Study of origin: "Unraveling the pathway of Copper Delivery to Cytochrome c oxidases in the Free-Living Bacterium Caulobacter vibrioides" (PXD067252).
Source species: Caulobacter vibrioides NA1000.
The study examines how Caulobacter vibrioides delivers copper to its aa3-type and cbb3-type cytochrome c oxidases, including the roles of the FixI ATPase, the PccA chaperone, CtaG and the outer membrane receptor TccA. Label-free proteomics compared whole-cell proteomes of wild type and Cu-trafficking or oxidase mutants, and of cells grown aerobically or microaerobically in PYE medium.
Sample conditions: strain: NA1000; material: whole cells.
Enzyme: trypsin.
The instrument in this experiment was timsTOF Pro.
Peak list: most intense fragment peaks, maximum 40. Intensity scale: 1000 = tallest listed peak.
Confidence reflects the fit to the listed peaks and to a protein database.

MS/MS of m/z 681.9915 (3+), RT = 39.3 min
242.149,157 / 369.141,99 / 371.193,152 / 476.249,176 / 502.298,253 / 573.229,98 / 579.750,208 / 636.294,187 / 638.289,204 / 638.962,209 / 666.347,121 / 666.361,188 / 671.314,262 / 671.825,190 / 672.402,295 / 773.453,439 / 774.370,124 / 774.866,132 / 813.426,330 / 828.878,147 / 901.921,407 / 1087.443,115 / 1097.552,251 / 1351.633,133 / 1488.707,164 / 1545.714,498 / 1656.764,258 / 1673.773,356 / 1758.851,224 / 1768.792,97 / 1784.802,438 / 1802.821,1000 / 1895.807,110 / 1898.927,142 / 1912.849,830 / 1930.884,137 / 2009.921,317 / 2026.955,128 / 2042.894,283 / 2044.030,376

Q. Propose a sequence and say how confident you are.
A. LQEQGFEDFHFYTLNR (99%)

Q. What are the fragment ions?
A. b2 (242.149), b3 (371.193), y5 (666.361), y10^2 (671.314), y6 (813.426), y13-17^2 (828.878), y14^2 (901.921), y8 (1097.552), y11 (1488.707), y12 (1545.714), y13-17 (1656.764), y13 (1673.773), y14-18 (1784.802), y14 (1802.821), y15-18 (1912.849), y15 (1930.884)

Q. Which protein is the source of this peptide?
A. Methylenetetrahydrofolate reductase (CCNA_02224, A0A0H3C9A8), residues 274 to 289.

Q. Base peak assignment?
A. Ion y14 is the peak at m/z 1802.821: the last 14 residues (EQGFEDFHFYTLNR), charge 1+.

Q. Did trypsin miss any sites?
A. No.